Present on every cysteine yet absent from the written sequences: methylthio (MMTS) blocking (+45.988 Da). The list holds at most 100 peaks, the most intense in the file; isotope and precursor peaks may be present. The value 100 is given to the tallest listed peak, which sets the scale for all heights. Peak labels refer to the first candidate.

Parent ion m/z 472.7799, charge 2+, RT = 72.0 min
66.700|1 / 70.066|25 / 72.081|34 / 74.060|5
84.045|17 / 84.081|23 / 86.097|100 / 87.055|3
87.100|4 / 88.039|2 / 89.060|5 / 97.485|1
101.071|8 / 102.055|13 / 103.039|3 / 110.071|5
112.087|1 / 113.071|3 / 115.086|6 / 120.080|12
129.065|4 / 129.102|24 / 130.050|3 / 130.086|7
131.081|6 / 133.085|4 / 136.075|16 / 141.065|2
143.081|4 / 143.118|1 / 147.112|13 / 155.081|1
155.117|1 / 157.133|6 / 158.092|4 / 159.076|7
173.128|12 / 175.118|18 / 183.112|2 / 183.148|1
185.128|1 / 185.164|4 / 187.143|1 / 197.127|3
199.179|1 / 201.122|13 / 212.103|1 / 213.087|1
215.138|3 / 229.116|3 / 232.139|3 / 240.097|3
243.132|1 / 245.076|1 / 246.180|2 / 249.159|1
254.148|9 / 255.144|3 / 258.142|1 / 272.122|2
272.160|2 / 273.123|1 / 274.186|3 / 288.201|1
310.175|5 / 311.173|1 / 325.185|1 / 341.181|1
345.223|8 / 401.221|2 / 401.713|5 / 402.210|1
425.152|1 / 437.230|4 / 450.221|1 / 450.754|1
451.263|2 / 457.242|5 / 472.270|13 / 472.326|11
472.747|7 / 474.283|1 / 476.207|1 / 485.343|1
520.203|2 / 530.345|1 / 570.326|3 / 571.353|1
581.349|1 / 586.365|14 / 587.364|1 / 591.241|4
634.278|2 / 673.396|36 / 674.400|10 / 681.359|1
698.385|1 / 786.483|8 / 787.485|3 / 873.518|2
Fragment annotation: y(1) 175.118, y(2) 274.186, y(3) 345.223, y(5) 586.365, y(6) 673.396, y(7) 786.483, y(8) 873.518, b(2) 159.076, b(3) 272.160, y(1)-NH3 158.092, b(2)-H2O 141.065, b(3)-H2O 254.148, b(4)-H2O 341.181, a(2) 131.081, internal-SL-CO 173.128, internal-SL-H2O 183.112, internal-SL 201.122, immonium V 72.081, immonium Q-NH3 84.045, immonium L/I 86.097, immonium Q 101.071, immonium R-NH3 112.087, immonium L/I M+1 87.100, y(5) M+1 587.364, y(6) M+1 674.400, y(7) M+1 787.485
Sequence: ASLSLQAVR (prob. 0.99)
Mods: none
Molecular formula: C40H73N13O13
Theoretical neutral mass: 943.5451 Da
Explained intensity: 51%
Bond coverage: 7 of 8
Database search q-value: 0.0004
Protein: Probable phospholipid-transporting ATPase DNF3 (DNF3, Q12674)
Taxon: Saccharomyces cerevisiae
Stretches of unproven order: L5-Q6

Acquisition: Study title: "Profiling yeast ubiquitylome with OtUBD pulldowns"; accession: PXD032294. This one is from Saccharomyces cerevisiae. Conditions of this sample: material: whole cell lysate, affinity pulldown eluate; medium: YPD; time: mid-exponential phase. Peptides were generated by digestion with trypsin. The instrument used was Q Exactive.